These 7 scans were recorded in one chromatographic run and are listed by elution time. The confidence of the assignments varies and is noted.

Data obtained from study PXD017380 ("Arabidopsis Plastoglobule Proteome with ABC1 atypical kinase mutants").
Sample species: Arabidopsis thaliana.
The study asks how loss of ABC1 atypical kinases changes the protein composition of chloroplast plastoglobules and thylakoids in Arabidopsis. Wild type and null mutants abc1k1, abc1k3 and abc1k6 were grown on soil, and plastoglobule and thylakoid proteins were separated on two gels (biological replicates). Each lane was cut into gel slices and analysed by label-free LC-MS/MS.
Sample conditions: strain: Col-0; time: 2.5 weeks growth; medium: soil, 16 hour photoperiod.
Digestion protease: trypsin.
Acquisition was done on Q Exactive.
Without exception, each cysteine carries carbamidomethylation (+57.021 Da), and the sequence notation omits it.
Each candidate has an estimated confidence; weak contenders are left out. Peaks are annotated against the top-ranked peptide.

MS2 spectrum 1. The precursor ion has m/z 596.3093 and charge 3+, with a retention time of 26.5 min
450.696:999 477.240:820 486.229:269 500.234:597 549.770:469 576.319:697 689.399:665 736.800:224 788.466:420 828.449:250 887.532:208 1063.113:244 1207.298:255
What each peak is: 477.240 -> y5, 576.319 -> y6, 689.399 -> y7, 788.466 -> y8, 887.532 -> y9, 828.449 -> y16++, 450.696 -> b8++, 500.234 -> b9++, 549.770 -> b10++
Best hit: MDKSSVHDVVLVGGSTR
Estimated probability: 90%
Mods: none | Chemical formula: C74H127N23O26S | Monoisotopic mass: 1785.9043 Da | Precursor error: +1.0 ppm | Precursor neutral mass: 1785.906 Da | Residues the ladder does not order: D2-D8, G13-R17

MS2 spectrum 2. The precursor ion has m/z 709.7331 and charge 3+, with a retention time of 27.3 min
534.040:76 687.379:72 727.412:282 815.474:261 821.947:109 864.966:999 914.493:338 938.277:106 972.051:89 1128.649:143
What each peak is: 815.474 -> y8, 1128.649 -> y11, 727.412 -> y14++, 864.966 -> y17++, 914.493 -> y18++
Best hit: VSLVSTSPIDGQKPGTSGLRK
Estimated probability: 90%
Mods: none | Chemical formula: C91H159N27O31 | Monoisotopic mass: 2126.1695 Da | Precursor error: +3.7 ppm | Precursor neutral mass: 2126.177 Da | Residues the ladder does not order: V1-L3, S5-S7, P8-D10, G11-K13, P14-K21

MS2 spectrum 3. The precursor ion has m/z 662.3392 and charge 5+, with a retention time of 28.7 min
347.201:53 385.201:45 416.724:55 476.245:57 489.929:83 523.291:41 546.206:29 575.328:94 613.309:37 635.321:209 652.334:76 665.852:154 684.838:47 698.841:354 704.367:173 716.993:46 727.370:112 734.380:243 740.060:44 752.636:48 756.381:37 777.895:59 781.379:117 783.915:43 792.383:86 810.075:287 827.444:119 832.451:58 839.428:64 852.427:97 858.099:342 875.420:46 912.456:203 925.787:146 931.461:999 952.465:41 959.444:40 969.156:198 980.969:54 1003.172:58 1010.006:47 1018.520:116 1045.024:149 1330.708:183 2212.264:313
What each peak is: 347.201 -> y3, 476.245 -> y4, 704.367 -> y6, 832.451 -> y7, 416.724 -> y7++, 1018.520 -> y9, 1330.708 -> y13, 665.852 -> y13++, 734.380 -> y14++, 489.929 -> y14+++, 783.915 -> y15++, 827.444 -> y16++, 952.465 -> y18++, 635.321 -> y18+++, 1045.024 -> y20++, 810.075 -> y23+++, 858.099 -> y25+++, 912.456 -> y26+++, 931.461 -> y27+++, 969.156 -> y28+++, 385.201 -> b4-H2O, 980.969 -> b19-NH3++
Best hit: VTTTIGYGSPNKANSYSVHGAALGEKEVEATR
Estimated probability: 99%
Mods: none | Chemical formula: C142H227N41O50 | Monoisotopic mass: 3306.6480 Da | Precursor error: +3.5 ppm | Precursor neutral mass: 3306.660 Da | Residues the ladder does not order: V1-T4, G8-S9, P10-K12, A13-N14, S15-Y16, G20-L23, G24-E25, E27-V28, A30-R32

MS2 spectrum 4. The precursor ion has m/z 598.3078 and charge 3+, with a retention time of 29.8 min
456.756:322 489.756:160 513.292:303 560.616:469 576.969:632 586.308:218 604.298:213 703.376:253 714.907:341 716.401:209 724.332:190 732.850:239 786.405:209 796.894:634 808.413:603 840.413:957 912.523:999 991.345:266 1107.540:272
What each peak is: 604.298 -> y5, 703.376 -> y6, 489.756 -> y8++, 1107.540 -> y9, 732.850 -> y12++, 796.894 -> y13++, 840.413 -> y14++, 560.616 -> y14+++, 786.405 -> y7-CH4SO, 724.332 -> y12-NH3++, 808.413 -> y14-CH4SO++, 586.308 -> b10-H2O++
Best hit: LSKDEIEKM[+15.9949]VQEAEK
Estimated probability: 75%
Competing matches: LSKEDIEKM[+15.9949]VQEAEK (confidence 15%)
Precursor neutral mass: 1791.902 Da

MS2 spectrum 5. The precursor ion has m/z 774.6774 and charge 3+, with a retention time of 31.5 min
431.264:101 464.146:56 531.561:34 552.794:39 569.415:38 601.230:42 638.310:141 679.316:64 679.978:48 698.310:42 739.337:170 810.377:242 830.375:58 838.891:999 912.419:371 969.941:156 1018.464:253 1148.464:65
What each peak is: 431.264 -> y4, 638.310 -> y12++, 739.337 -> y14++, 810.377 -> y16++, 838.891 -> y17++, 912.419 -> y18++, 969.941 -> y19++, 1018.464 -> y20++, 679.316 -> y20+++, 830.375 -> y17-NH3++
Best hit: DNGPDFGAASDGDGDRNMVLGNK
Estimated probability: 90%
Mods: none | Chemical formula: C93H144N30O38S | Monoisotopic mass: 2320.9979 Da | Precursor error: +5.4 ppm | Precursor neutral mass: 2321.010 Da | Residues the ladder does not order: D1-G3, S10-D11, G12-V19, L20-K23

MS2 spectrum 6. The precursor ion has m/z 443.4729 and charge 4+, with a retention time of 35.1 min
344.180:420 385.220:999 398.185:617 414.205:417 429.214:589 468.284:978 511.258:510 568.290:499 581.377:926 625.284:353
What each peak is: 468.284 -> y4, 581.377 -> y5, 385.220 -> y7++, 429.214 -> y15++++, 568.290 -> b5, 398.185 -> int(PYH)
Best hit: GPYHLFDGDGMLHAIK
Estimated probability: 90%
Mods: none | Chemical formula: C81H119N21O22S | Monoisotopic mass: 1769.8559 Da | Precursor error: +3.7 ppm | Precursor neutral mass: 1769.862 Da | Residues the ladder does not order: P2-L5, F6-D9, G10-M11, H13-K16

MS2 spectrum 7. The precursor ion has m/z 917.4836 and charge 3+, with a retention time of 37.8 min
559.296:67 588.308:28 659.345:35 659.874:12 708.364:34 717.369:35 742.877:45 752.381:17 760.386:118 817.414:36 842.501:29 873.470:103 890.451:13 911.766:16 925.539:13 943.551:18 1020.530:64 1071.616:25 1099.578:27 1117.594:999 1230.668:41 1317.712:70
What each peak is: 588.308 -> y6, 659.345 -> y7, 760.386 -> y8, 873.470 -> y9, 1020.530 -> y10, 1117.594 -> y11, 559.296 -> y11++, 1230.668 -> y12, 1317.712 -> y13, 842.501 -> b8, 943.551 -> b9, 1071.616 -> b10, 717.369 -> b13++, 817.414 -> b15++, 1099.578 -> y11-H2O, 925.539 -> b9-H2O, 708.364 -> b13-H2O++, 752.381 -> b14-NH3++
Best hit: AKIELSSLTQTNM[+15.9949]SLPFITATADGPK
Estimated probability: 90%
Mods: oxidation on M13 | Chemical formula: C120H200N30O41S | Monoisotopic mass: 2749.4208 Da | Precursor error: +3.0 ppm | Precursor neutral mass: 2749.429 Da | Residues the ladder does not order: A1-L8, T11-M13, T21-K26